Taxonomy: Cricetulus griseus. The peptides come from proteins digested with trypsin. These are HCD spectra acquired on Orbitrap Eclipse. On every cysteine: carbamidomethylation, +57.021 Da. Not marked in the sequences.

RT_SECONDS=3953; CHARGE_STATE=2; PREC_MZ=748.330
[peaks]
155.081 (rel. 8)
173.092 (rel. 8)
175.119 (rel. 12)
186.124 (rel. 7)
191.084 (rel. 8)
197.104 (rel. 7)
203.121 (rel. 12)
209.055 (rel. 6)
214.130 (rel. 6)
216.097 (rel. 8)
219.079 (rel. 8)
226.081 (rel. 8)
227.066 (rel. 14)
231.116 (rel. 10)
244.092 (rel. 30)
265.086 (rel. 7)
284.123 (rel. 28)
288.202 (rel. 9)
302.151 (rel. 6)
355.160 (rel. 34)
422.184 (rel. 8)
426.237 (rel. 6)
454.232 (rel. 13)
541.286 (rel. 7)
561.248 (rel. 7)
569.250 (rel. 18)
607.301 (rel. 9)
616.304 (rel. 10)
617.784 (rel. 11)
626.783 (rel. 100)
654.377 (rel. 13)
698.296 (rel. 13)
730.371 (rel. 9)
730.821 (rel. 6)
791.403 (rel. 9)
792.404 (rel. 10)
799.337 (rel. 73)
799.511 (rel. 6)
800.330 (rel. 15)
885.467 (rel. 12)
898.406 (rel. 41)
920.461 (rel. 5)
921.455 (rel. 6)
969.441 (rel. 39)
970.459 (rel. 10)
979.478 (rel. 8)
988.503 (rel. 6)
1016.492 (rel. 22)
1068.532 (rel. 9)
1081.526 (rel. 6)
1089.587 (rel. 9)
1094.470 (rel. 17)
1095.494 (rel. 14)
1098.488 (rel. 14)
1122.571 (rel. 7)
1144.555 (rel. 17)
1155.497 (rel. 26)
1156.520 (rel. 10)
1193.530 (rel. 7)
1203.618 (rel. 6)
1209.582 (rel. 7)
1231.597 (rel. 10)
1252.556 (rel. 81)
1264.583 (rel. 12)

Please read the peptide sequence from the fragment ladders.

The precursor's neutral mass is 1494.645 Da, given m/z 748.330 and charge 2+.

y series, reading in from the C-terminus, initial value water plus a proton (19.018):
y1 175.119: +156.101 = R
y3 422.184: +247.065 = maybe C(+57.02) + S; order not shown
y4 569.250: +147.066 = F
y5 698.296: +129.046 = E
y6 799.337: +101.041 = T
y7 898.406: +99.069 = V
y8 969.441: +71.035 = A
y9 1098.488: +129.047 = E
y10 1155.497: +57.009 = G
y11 1252.556: +97.059 = P
Step from the last y ion to MH+: 243.10 = maybe D + Q, or E + N, or G + W; order not shown

Sequence with mass gaps: <243.10>PGEAVTEF<247.065>R.

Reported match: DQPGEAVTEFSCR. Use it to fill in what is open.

243.10: DQ, 243.086 by calculation
247.065: SC[Carbamidomethyl], 247.063 by calculation
Peptide mass: 1494.641 Da (calculated).

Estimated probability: 0.90
Identified fragments: int. PG 155.08 | y(1) 175.12 | a(2) 216.10 | b(2)-H2O 226.08 | b(2)-NH3 227.07 | b(2) 244.09 | int. PGE 284.12 | int. PGEA 355.16 | y(3) 422.18 | y(4) 569.25 | y(11)-H2O^2 617.78 | y(11)^2 626.78 | y(5) 698.30 | y(6) 799.34 | y(7) 898.41 | y(8) 969.44 | y(9) 1098.49 | y(10) 1155.50 | y(11) 1252.56